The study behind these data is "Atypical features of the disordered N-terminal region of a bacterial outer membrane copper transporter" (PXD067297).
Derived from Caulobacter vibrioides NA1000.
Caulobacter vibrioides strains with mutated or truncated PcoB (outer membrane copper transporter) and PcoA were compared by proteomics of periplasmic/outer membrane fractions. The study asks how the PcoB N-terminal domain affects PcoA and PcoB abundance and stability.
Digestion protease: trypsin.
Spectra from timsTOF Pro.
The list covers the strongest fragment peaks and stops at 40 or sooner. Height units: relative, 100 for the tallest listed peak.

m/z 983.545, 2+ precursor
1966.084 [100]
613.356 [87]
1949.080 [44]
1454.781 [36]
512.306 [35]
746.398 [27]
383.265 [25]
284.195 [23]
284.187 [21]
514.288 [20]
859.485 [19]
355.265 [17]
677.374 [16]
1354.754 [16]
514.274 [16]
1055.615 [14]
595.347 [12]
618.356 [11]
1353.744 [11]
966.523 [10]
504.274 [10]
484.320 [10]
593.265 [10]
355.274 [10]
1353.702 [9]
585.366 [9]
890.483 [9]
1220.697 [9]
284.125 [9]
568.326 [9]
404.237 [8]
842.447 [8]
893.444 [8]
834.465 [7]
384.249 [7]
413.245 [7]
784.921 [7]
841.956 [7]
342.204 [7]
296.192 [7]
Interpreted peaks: 504.274 = y4, 746.398 = y6 +EI, 859.485 = y7 +L, 1055.615 = y9 +PV, 1353.744 = y12 +PSN, 677.374 = y12(2+), 1454.781 = y13 +T, 841.956 = y15(2+) +VE, 284.195 = b3 +AVL, 383.265 = b4 +V, 512.306 = b5 +E, 613.356 = b6 +T, 1220.697 = b12, 842.447 = y7-17, 595.347 = b6-18, 1966.084 = p, 342.204 = int. LVE, 1354.754 = y12+i
Potential peptides:
  AVLVETPSNPVLEITDIR (0.90)
PTMs: none; Theoretical neutral mass: 1965.0783 Da; Cleavages seen: 8 of 17; Taxon: Caulobacter vibrioides; Neutral mass: 1965.075 Da